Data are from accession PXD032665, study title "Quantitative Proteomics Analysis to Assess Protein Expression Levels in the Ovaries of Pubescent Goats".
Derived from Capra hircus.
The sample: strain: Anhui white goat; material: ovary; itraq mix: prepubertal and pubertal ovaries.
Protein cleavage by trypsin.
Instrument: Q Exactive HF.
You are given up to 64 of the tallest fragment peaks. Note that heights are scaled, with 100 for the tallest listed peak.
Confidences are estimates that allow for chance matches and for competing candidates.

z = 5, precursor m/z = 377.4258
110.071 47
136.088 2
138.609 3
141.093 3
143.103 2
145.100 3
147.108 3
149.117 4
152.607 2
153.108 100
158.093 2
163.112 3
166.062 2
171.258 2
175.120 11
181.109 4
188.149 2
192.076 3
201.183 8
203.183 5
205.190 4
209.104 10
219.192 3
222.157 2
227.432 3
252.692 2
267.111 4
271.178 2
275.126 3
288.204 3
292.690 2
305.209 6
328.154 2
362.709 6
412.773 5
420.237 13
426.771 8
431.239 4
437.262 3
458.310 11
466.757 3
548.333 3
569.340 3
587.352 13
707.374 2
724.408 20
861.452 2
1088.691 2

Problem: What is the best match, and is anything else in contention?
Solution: (itraq8)-DK(itraq8)VAHHEGLIR
Confidence in the match: 99%

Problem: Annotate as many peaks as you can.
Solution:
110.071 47 immonium H
136.088 2 unknown
138.609 3 unknown
141.093 3 unknown
143.103 2 unknown
145.100 3 unknown
147.108 3 unknown
149.117 4 unknown
152.607 2 unknown
153.108 100 unknown
158.093 2 y1-NH3
163.112 3 unknown
166.062 2 unknown
171.258 2 unknown
175.120 11 y1
181.109 4 internal-AH-CO
188.149 2 unknown
192.076 3 unknown
201.183 8 unknown
203.183 5 unknown
205.190 4 unknown
209.104 10 internal-AH
219.192 3 unknown
222.157 2 unknown
227.432 3 unknown
252.692 2 unknown
267.111 4 internal-HE
271.178 2 y2-NH3
275.126 3 internal-HH
288.204 3 y2
292.690 2 unknown
305.209 6 unknown
328.154 2 unknown
362.709 6 y6²⁺
412.773 5 unknown
420.237 13 b1
426.771 8 b2²⁺
431.239 4 y7²⁺
437.262 3 unknown
458.310 11 y4
466.757 3 y8²⁺
548.333 3 unknown
569.340 3 y5-H2O
587.352 13 y5
707.374 2 y6-NH3
724.408 20 y6
861.452 2 y7
1088.691 2 unknown